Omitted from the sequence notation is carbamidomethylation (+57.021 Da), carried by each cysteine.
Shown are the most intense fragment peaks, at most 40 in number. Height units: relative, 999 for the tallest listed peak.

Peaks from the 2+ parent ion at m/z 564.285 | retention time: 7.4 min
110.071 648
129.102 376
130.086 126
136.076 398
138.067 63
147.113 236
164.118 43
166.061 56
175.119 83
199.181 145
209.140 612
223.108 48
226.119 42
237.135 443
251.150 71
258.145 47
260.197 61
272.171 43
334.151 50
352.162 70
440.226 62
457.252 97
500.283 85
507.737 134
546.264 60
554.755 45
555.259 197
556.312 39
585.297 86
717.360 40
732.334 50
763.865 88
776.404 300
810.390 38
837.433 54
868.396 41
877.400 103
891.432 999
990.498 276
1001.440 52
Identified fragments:
175.119	y_1+ +R
457.252	y_4+ +PNA
776.404	y_7+ +GYV
891.432	y_8+ +D
990.498	y_9+ +V
237.135	b_2+ +HV
352.162	b_3+ +D
440.226	y_4-NH3+
334.151	b_3-H2O+
209.140	a_2+
110.071	imm H
136.076	imm Y
Candidates, best first:
- HVDGYVPNAR (confidence 0.99)
Molecular formula: C49H74N16O15
Calculated mass: 1126.5520 Da
Share of listed intensity explained: 62%
Bonds covered: 5 of 9
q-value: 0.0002
Precursor neutral mass: 1126.555 Da
Order not shown by the fragments: G4-V6, P7-A9

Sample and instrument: The biological source of the sample is Scophthalmus maximus. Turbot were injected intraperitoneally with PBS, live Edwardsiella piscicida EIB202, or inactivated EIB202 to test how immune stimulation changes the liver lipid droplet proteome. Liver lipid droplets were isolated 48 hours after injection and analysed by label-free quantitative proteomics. Sample details: material: liver lipid droplets; time: 48 hours post-injection; treatment: PBS injection (control). Cleavage enzyme: trypsin. For these measurements the instrument was Q Exactive HF and fragmentation was done by HCD.